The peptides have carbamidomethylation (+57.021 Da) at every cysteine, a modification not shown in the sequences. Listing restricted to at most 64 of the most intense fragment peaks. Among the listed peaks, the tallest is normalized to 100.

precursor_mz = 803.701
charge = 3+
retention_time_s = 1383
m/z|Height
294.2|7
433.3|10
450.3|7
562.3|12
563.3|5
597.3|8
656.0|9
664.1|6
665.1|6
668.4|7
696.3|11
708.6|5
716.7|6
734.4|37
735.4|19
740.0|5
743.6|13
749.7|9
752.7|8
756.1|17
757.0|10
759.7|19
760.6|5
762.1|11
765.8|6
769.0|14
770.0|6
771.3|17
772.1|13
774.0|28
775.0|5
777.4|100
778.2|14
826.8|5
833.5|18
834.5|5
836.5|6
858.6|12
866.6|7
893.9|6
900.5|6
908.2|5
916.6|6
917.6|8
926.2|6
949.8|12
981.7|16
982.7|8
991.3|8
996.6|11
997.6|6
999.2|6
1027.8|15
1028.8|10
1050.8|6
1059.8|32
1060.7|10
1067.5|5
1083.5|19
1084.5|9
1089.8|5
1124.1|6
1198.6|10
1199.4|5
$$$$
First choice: [Acetyl]-HQGVMVGM[Oxidation]GQKDSYVGDEAQSK
Confidence: favoured
Lower-ranked matches: [Acetyl]-HQGVM[Oxidation]VGMGQKDSYVGDEAQSK (outside chance)
Same sequence; the site is what is uncertain.
Peak identities under the best match: 433.3 [y(4)] | 562.3 [y(5)] | 734.4 [y(7)] | 833.5 [y(8)] | 996.6 [y(9)] | 1198.6 [y(11)] | 858.6 [y(16)++] | 908.2 [y(17)++] | 1083.5 [y(10) or b(10)] | 563.3 [y(5) isotope] | 735.4 [y(7) isotope] | 834.5 [y(8) isotope] | 997.6 [y(9) isotope] | 1199.4 [y(11) isotope]

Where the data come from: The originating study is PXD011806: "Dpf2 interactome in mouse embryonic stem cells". Species: Mus musculus. The sample: strain: E14; material: embryonic stem cells; extract: formaldehyde cross-linked FLAG affinity purification eluate, all gel bands. Protein cleavage by trypsin. Measured on LTQ Orbitrap Velos (CID). Low-resolution MS/MS; allow 0.5 m/z on fragment masses.